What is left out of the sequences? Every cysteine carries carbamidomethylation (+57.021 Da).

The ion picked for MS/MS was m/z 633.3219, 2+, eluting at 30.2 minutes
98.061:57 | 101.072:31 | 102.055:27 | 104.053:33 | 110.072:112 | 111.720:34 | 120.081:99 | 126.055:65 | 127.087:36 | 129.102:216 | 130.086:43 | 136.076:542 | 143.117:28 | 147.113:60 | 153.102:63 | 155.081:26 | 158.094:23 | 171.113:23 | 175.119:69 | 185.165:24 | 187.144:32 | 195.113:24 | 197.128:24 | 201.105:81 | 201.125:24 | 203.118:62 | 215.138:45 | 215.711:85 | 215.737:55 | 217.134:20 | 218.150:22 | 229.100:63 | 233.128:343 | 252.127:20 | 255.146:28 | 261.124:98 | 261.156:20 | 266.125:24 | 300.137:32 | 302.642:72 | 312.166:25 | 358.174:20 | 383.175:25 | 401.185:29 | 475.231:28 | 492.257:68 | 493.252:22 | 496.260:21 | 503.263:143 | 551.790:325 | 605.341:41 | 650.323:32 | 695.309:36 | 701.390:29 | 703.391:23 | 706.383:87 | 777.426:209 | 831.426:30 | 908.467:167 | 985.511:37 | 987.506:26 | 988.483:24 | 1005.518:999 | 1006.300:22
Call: YPPMATIYGPR
P(correct): 99%
Elemental formula: C59H88N14O15S | Calculated mass: 1264.6274 Da | Matched intensity: 70% | From protein: Dynein light chain type 1 2 (EmuJ_000967000, A0A068YI72) | Taxon: Echinococcus multilocularis | Neutral mass: 1264.629 Da
Annotated peaks:
104.053	imm. M
127.087	internal GP-28
136.076	imm. Y
155.081	internal GP
158.094	y_1-17
175.119	y_1
187.144	internal TI-28
195.113	internal PP
197.128	internal TI-18
201.105	internal PM-28
215.138	internal TI
229.100	internal PM
233.128	a_2
255.146	y_2-17
261.124	b_2
300.137	internal PMA
312.166	y_3-17
358.174	b_3
401.185	internal PMAT
475.231	y_4-17
492.257	y_4
503.263	y_9^2
551.790	y_10^2
605.341	y_5
706.383	y_6
777.426	y_7
908.467	y_8
987.506	y_9-18
1005.518	y_9

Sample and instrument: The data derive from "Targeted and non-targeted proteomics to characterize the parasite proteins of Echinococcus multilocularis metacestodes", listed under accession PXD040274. The sample analysed here came from Echinococcus multilocularis. Experimental condition: material: metacestode vesicle tissue; method: nanoLC C18, Q Exactive, data-dependent label-free. Protein digestion was performed with trypsin. Fragmentation mode: HCD.